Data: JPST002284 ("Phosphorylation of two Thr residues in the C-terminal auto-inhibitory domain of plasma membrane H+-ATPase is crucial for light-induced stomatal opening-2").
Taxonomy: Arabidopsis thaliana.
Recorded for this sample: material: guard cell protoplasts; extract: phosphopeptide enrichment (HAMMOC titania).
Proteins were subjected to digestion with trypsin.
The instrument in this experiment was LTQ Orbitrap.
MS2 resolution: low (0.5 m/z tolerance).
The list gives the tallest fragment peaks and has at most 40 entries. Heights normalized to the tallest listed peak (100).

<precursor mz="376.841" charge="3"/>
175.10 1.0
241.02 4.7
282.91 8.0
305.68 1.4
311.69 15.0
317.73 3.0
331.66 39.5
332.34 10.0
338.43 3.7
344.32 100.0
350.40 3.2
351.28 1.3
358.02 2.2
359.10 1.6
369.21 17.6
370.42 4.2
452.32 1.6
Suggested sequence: no peptide assigned
Precursor neutral mass: 1127.501 Da